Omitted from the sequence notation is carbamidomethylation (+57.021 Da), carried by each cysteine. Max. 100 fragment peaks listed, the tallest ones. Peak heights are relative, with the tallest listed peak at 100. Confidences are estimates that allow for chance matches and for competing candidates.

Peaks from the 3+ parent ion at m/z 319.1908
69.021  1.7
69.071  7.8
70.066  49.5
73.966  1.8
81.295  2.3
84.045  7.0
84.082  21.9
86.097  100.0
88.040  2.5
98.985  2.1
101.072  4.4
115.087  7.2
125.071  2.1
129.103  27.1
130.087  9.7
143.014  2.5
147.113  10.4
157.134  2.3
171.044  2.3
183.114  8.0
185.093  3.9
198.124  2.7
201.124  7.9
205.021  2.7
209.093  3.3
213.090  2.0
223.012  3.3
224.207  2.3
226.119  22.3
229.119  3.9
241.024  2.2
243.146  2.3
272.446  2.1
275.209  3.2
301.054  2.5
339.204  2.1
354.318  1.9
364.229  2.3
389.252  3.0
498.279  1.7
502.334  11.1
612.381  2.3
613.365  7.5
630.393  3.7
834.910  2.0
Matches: {"IDPQLNKK": 0.99}
Molecular formula: C42H74N12O13
Monoisotopic mass: 954.5498 Da
Share of listed intensity explained: 81%
Backbone bonds with an ion: 6 of 7
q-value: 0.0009
From protein: 60S ribosomal protein L31 (SMACR_01613, A0A8S9A328)
Species: Sordaria macrospora
Observed mass: 954.551 Da
Order not fixed by the main ion series: I1-D2
Peak assignments: 86.097 [L/I immonium] | 70.066 [P immonium] | 129.103 [y1-18] | 226.119 [internal PQ] | 84.082 [K-17 immonium] | 502.334 [y4] | 147.113 [y1] | 130.087 [y1-17] | 201.124 [a2] | 613.365 [y5-17] | 84.045 [Q-17 immonium] | 101.072 [Q immonium] | 229.119 [b2] | 630.393 [y5] | 275.209 [y2] | 389.252 [y3] | 198.124 [internal PQ-28] | 88.040 [D immonium] | 243.146 [internal NK] | 364.229 [y6(2+)] | 339.204 [internal PQL]

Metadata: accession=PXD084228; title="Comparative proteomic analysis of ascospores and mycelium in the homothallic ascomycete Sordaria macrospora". Organism of origin: Sordaria macrospora. The study compares the proteomes of wild-type Sordaria macrospora sexual spores (ascospores) and vegetative mycelium to understand spore stress resistance. Three biological replicates per stage were analysed by label-free quantitative LC-MS after gel fractionation of each sample. Sample conditions: genotype: wild type; medium: SWG medium. The peptides come from proteins digested with trypsin. Run on Q Exactive HF, fragmented with HCD.